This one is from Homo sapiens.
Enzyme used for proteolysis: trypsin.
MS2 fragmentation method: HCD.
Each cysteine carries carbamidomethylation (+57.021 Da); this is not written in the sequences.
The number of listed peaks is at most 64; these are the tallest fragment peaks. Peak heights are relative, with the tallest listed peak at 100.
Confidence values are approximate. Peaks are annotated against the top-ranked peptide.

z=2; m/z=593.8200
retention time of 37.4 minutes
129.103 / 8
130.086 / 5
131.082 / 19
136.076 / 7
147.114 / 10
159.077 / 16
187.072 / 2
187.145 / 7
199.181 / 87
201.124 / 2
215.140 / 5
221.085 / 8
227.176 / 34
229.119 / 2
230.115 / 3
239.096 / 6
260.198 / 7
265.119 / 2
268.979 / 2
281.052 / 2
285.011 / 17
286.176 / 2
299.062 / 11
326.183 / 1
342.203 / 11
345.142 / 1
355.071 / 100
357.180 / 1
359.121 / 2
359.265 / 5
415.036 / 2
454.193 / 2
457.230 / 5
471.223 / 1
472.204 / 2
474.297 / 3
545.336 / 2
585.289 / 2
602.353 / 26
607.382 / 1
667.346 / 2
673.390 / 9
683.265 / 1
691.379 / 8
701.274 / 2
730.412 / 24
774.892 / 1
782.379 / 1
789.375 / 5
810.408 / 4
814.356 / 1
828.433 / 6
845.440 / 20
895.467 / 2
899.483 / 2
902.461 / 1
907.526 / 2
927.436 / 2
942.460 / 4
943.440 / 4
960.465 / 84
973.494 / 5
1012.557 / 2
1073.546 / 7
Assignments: y1-H2O at 129.103 | y1-NH3 at 130.086 | y1 at 147.114 | int. AD-CO at 159.077 | int. AD at 187.072 | a2 at 199.181 | int. LD-CO at 201.124 | b2 at 227.176 | int. LD at 229.119 | y2 at 260.198 | b3 at 342.203 | int. DDGA at 359.121 | y3 at 359.265 | b4 at 457.230 | y4 at 474.297 | y5 at 545.336 | b6 at 585.289 | y6 at 602.353 | y7 at 673.390 | y8 at 730.412 | y9 at 845.440 | b10 at 927.436 | y10-H2O at 942.460 | y10-NH3 at 943.440 | y10 at 960.465 | y11 at 1073.546
Putative peptide: LLDDGAGADVIK 99%
Organism: Homo sapiens; Neutral mass: 1185.625 Da